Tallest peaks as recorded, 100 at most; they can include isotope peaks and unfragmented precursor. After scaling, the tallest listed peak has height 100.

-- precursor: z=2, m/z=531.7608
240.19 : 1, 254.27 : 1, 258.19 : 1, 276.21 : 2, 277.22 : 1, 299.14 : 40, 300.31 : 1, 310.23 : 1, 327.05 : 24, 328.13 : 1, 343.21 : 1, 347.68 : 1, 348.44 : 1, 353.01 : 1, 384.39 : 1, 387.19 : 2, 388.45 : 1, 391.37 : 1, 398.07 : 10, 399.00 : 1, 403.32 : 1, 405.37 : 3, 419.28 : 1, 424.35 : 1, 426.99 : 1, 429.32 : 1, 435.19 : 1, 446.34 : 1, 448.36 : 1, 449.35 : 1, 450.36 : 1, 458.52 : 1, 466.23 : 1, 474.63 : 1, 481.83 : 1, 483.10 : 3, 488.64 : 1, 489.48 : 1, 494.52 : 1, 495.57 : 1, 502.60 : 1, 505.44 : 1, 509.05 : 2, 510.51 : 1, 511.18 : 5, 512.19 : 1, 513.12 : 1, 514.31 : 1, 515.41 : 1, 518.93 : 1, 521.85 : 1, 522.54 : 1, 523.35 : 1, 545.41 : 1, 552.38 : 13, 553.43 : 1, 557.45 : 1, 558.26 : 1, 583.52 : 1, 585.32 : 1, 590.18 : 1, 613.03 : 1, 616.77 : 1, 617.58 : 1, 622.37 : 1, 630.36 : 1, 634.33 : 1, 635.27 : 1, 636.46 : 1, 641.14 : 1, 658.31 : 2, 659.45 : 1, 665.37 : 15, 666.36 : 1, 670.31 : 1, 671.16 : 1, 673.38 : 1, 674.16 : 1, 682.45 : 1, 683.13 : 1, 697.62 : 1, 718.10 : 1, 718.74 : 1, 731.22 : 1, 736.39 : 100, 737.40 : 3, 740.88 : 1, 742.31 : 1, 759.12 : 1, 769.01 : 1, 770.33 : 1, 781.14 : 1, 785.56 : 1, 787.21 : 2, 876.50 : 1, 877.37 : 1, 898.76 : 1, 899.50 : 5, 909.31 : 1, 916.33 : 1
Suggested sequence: YYALFEEK
Assignment confidence: very high
Formula: C52H71N9O15 | Explained intensity: 83% | Cleavages seen: 6 of 7 | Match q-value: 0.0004 | Measured neutral mass: 1061.507 Da | Residues whose order the peaks leave open: E7-K8
Peak labels:
- y2, 276.21
- y3, 405.37
- y4, 552.38
- y5, 665.37
- y6, 736.39
- y7, 899.50
- b2, 327.05
- b3, 398.07
- b4, 511.18
- b5, 658.31
- a2, 299.14
- b3 M+1, 399.00
- b4 M+1, 512.19
- y4 M+1, 553.43
- b5 M+1, 659.45
- y5 M+1, 666.36
- y6 M+1, 737.40

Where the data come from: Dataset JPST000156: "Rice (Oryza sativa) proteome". Organism of origin: Oryza sativa. Cleavage enzyme: trypsin. Mass spectrometer used: LTQ Orbitrap. Fragment tolerance: 0.5 m/z.